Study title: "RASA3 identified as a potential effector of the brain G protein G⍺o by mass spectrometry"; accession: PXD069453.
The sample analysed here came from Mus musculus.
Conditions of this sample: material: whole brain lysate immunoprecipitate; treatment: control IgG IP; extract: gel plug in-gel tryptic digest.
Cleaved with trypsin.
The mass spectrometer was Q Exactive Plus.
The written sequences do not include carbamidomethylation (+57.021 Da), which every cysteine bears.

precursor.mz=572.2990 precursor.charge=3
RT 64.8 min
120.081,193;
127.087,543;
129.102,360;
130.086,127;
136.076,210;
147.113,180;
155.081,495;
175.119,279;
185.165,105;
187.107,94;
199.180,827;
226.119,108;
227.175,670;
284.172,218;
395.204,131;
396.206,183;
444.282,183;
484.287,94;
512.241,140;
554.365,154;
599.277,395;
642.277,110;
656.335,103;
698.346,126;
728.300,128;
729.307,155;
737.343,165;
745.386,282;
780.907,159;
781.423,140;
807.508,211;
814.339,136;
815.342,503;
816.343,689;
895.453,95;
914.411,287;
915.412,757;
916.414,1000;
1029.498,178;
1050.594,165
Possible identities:
1) GPASGGTHGGEPLLSLHK, 90%
Calculated mass: 1713.8798 Da
Mass error: -2.7 ppm
Matched intensity: 27%
Cleavages seen: 7 of 17
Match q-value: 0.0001
Residues the ladder does not order: G1-P2, S4-H8, G9-E11, P12-L14, S15-L16
Fragment matches:
127.087: a2
129.102: y1-H2O
130.086: y1-NH3
147.113: y1
155.081: b2
226.119: b3
284.172: y2
484.287: y4
745.386: y15++
780.907: y16++
807.508: y7
1050.594: y10